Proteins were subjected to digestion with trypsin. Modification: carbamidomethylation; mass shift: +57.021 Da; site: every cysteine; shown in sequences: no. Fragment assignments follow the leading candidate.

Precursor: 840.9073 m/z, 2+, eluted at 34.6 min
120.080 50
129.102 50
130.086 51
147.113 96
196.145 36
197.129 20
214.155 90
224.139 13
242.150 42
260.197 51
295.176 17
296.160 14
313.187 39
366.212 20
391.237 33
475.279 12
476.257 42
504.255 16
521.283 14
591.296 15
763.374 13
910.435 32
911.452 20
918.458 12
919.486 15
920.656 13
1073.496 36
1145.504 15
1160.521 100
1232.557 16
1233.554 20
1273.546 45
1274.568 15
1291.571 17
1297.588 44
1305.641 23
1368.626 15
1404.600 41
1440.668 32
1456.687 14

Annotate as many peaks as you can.
147.113 [y1 +K], 260.197 [y2 +I], 391.237 [y3 +M], 910.435 [y7], 1073.496 [y8 +Y], 1160.521 [y9 +S], 1297.588 [y10 +H], 1368.626 [y11 +A], 242.150 [b2 +QI], 313.187 [b3 +A], 521.283 [b5 +AH], 129.102 [y1-H2O], 130.086 [y1-NH3], 224.139 [b2-H2O], 295.176 [b3-H2O], 296.160 [b3-NH3], 366.212 [b4-H2O], 504.255 [b5-NH3], 1273.546 [b11-NH3], 1404.600 [b12-NH3], 214.155 [a2], 120.080 [immonium F]

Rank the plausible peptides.
QIAAHSYFNEEMIK
Match confidence: 99%

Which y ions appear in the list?
y1, y2, y3, y7, y8, y9, y10 and y11.